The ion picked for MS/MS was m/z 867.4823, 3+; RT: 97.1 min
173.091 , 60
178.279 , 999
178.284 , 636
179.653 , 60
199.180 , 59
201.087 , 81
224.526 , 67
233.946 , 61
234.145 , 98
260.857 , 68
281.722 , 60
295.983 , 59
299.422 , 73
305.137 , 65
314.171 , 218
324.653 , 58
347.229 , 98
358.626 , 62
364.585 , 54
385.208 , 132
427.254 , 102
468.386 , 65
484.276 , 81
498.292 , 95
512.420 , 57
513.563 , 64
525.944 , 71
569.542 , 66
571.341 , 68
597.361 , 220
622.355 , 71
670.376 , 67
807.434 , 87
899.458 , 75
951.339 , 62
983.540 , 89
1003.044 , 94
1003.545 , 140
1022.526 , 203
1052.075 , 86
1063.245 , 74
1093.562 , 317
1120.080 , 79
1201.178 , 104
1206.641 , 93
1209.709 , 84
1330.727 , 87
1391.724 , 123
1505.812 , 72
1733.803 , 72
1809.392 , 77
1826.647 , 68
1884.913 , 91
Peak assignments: {"173.091": "a2", "201.087": "b2", "234.145": "y2", "314.171": "b3", "347.229": "y3", "427.254": "b4", "498.292": "b5", "597.361": "b6", "622.355": "y5", "807.434": "y7", "983.540": "b10", "1022.526": "y9", "1052.075": "y20++", "1093.562": "y10", "1206.641": "y11", "1209.709": "b12", "1391.724": "y13"}
Possible sequences:
1. AEIIAVGSELLLGQIANTNAQFISK (confidence 0.99)
Mods: none | Share of listed intensity explained: 34% | Backbone bonds with an ion: 14 of 24 | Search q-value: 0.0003 | Source protein: Putative competence-damage inducible protein (cinA, P46323) | Protein positions: 7-31 | Organism: Bacillus subtilis | Neutral mass: 2599.425 Da | Stretches of unproven order: A1-E2, G7-L10, G13-Q14, N17-T18, N19-A20, Q21-F22, S24-K25

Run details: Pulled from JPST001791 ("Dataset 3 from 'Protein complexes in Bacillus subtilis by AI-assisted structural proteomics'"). The sample originates from Bacillus subtilis subsp. subtilis str. 168. Experimental condition: strain: 168; material: cells, soluble proteome; treatment: in-cell crosslinking with DSSO; extract: crosslinked peptides enriched by cation exchange and size exclusion chromatography. The enzyme used for digestion was trypsin. The experiment used Orbitrap Fusion Lumos as its mass spectrometer.